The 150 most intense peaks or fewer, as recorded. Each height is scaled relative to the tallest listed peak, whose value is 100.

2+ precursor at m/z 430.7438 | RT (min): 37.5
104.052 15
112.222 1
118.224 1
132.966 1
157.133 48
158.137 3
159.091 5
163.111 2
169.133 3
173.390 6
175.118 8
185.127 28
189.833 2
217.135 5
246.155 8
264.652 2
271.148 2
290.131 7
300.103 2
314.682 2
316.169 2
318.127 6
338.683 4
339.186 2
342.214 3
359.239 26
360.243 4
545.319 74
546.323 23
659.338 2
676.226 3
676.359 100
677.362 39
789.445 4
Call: ALMWLAR (almost certain)
Modified residues: none
Formula: C40H65N11O8S
Calculated mass: 859.4738 Da
Intensity explained: 93%
Cleavages seen: 6 of 6
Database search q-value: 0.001
Protein's organism: Ferrimicrobium acidiphilum
Order not fixed by the main ion series: none
Ion assignments:
- y1, 175.118
- y2, 246.155
- y3, 359.239
- y4, 545.319
- y5, 676.359
- y5^2+, 338.683
- y6, 789.445
- b2, 185.127
- b3, 316.169
- y3-NH3, 342.214
- y4-NH3^2+, 264.652
- y5-NH3, 659.338
- a2, 157.133
- int(MW-CO), 290.131
- int(MW), 318.127
- immonium M, 104.052
- immonium W, 159.091
- a2 13C, 158.137
- y5^2+ 13C, 339.186
- y3 13C, 360.243
- y4 13C, 546.323
- y5 13C, 677.362

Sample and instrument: Organism: Ferrimicrobium acidiphilum DSM 19497. Recorded for this sample: run type: fraction series; strain: DSM 19497; material: cells; fraction: basic reverse phase fraction 03. The protease here was trypsin. Setup: Orbitrap Fusion, HCD.